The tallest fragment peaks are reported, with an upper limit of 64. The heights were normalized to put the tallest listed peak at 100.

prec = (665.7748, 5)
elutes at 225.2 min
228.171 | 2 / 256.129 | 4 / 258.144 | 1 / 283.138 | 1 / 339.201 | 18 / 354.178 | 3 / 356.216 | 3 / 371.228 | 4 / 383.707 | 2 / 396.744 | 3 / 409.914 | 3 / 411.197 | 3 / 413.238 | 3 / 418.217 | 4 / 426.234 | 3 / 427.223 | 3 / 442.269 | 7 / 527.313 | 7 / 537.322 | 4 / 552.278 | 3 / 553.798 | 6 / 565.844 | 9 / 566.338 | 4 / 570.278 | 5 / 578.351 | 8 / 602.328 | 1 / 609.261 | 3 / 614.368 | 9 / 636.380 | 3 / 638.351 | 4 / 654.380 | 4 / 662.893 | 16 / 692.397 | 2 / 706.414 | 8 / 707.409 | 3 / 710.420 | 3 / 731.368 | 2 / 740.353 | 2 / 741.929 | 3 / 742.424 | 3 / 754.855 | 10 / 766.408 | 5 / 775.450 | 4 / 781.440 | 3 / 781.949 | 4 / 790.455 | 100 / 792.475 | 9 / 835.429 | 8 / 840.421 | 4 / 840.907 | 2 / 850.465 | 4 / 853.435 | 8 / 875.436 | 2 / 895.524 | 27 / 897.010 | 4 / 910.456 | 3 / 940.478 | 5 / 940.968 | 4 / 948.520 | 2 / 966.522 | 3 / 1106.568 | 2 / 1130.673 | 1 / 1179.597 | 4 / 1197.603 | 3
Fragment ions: 792.48 is y7 | 396.74 is y7++ | 1130.67 is y10 | 565.84 is y10++ | 614.37 is y11++ | 409.91 is y11+++ | 662.89 is y12++ | 442.27 is y12+++ | 706.41 is y13++ | 741.93 is y14++ | 790.46 is y15++ | 527.31 is y15+++ | 895.52 is y17++ | 356.22 is b3 | 413.24 is b4 | 638.35 is b6 | 766.41 is b7 | 853.44 is b8 | 966.52 is b9 | 1197.60 is b12 | 775.45 is y7-NH3 | 654.38 is y12-NH3++ | 781.44 is y15-H2O++ | 781.95 is y15-NH3++ | 835.43 is b8-H2O | 948.52 is b9-H2O | 1179.60 is b12-H2O | 256.13 is internal PAS | 258.14 is internal LSG | 283.14 is internal GPQ | 339.20 is internal PLQ | 354.18 is internal PQQ | 411.20 is internal GPQQ | 426.23 is internal SPLQ | 742.42 is y14++ iso1
Top hit: ILEGPQQSLSGSPLQPIPASPPPQIPPGLRPR
Probability: 0.90
Chemical formula: C150H246N42O43; Theoretical neutral mass: 3323.8354 Da; Matched intensity: 75%; Protein match: DNA-directed RNA polymerase I subunit RPA34 (POLR1G, O15446); Protein's organism: Homo sapiens

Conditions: Species sampled: Homo sapiens. Recorded for this sample: strain: K562; treatment: none (nuclear proteome); extract: nuclear extract, FASP digest; method: label-free, SAX fractionation; fraction: SAX pH 8. Proteolysis: trypsin. For these spectra the fragmentation method was HCD.